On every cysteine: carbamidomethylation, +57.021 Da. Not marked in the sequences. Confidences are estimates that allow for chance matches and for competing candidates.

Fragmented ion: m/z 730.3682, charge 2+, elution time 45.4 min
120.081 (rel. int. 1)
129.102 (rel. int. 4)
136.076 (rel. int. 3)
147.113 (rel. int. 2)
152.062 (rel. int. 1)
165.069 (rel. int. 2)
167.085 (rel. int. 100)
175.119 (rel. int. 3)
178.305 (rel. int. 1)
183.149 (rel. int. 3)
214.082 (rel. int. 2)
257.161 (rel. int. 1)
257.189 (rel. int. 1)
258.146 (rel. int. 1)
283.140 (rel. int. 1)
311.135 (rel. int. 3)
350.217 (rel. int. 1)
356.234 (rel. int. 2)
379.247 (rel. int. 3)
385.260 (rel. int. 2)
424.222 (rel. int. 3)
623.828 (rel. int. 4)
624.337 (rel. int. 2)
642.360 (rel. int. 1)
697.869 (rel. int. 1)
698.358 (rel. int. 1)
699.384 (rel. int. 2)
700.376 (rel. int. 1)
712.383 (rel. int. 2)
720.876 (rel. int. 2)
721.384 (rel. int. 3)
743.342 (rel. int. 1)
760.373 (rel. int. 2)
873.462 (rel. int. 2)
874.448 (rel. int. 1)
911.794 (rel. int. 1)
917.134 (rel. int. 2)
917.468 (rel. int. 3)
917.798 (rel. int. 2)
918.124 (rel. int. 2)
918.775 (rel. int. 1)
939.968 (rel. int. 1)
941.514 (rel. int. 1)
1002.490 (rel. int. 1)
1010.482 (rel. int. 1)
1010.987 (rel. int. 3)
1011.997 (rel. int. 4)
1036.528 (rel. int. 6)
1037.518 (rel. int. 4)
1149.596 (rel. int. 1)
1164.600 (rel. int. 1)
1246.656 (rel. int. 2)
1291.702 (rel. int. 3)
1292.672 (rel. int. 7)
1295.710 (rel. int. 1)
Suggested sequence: [+27.9949]-GQPIYIQFSNHK
Certainty: probable
Could also be: none
Molecular formula: C67H98N18O19 | Monoisotopic mass: 1458.7256 Da | Mass error: -2.5 ppm | Share of listed intensity explained: 18% | Stretches of unproven order: G1-Q2, Q7-H11
Explained peaks:
120.081 (rel. int. 1) = immonium F
129.102 (rel. int. 4) = y1-H2O
136.076 (rel. int. 3) = immonium Y
147.113 (rel. int. 2) = y1
152.062 (rel. int. 1) = n/a
165.069 (rel. int. 2) = n/a
167.085 (rel. int. 100) = n/a
175.119 (rel. int. 3) = n/a
178.305 (rel. int. 1) = n/a
183.149 (rel. int. 3) = n/a
214.082 (rel. int. 2) = b2
257.161 (rel. int. 1) = n/a
257.189 (rel. int. 1) = n/a
258.146 (rel. int. 1) = n/a
283.140 (rel. int. 1) = a3
311.135 (rel. int. 3) = b3
350.217 (rel. int. 1) = n/a
356.234 (rel. int. 2) = n/a
379.247 (rel. int. 3) = n/a
385.260 (rel. int. 2) = n/a
424.222 (rel. int. 3) = b4
623.828 (rel. int. 4) = y10^2+
624.337 (rel. int. 2) = n/a
642.360 (rel. int. 1) = n/a
697.869 (rel. int. 1) = n/a
698.358 (rel. int. 1) = n/a
699.384 (rel. int. 2) = n/a
700.376 (rel. int. 1) = b6
712.383 (rel. int. 2) = n/a
720.876 (rel. int. 2) = n/a
721.384 (rel. int. 3) = n/a
743.342 (rel. int. 1) = y6-NH3
760.373 (rel. int. 2) = y6
873.462 (rel. int. 2) = y7
874.448 (rel. int. 1) = n/a
911.794 (rel. int. 1) = n/a
917.134 (rel. int. 2) = n/a
917.468 (rel. int. 3) = n/a
917.798 (rel. int. 2) = n/a
918.124 (rel. int. 2) = n/a
918.775 (rel. int. 1) = n/a
939.968 (rel. int. 1) = n/a
941.514 (rel. int. 1) = n/a
1002.490 (rel. int. 1) = n/a
1010.482 (rel. int. 1) = n/a
1010.987 (rel. int. 3) = n/a
1011.997 (rel. int. 4) = n/a
1036.528 (rel. int. 6) = y8
1037.518 (rel. int. 4) = n/a
1149.596 (rel. int. 1) = y9
1164.600 (rel. int. 1) = n/a
1246.656 (rel. int. 2) = y10
1291.702 (rel. int. 3) = n/a
1292.672 (rel. int. 7) = n/a
1295.710 (rel. int. 1) = n/a

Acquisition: Sample from Homo sapiens. Digested with trypsin. Instrument: Orbitrap Fusion Lumos; fragmentation: HCD.